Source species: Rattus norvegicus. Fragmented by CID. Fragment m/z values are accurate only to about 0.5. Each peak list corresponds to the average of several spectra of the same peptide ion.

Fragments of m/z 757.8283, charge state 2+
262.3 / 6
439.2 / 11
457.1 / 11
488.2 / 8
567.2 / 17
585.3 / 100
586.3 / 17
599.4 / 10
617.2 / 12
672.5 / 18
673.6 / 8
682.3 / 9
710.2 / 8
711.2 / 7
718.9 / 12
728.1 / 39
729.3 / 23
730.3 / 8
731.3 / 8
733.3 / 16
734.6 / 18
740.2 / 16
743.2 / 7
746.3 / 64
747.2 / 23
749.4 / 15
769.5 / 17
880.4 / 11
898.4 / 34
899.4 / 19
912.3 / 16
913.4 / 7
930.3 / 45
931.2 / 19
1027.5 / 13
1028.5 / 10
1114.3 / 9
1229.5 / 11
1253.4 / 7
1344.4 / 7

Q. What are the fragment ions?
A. 585.3 (y5); 746.3 (b7); 930.3 (b9); 898.4 (y8); 747.2 (b7+i); 931.2 (b9+i); 899.4 (y8+i); 672.5 (y6 or y12^2); 586.3 (y5+i); 567.2 (y5-H2O); 769.5 (y7); 912.3 (b9-H2O); 1027.5 (y9); 617.2 (b6); 880.4 (y8-H2O); 1229.5 (y11); 1028.5 (y9+i); 488.2 (y4 or b5); 1344.4 (y12); 1253.4 (b12); 262.3 (y2)

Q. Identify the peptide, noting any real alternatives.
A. GLDDSEEPSPPEDK
Assignment confidence: 99%

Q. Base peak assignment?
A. The annotation at m/z 585.3 is y5, which stands for the last 5 residues (PPEDK), charge 1+.

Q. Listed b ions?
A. b6, b7, b9 and b12.

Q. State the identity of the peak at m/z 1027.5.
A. m/z 1027.5, ion y9, the last 9 residues (EEPSPPEDK), charge 1+.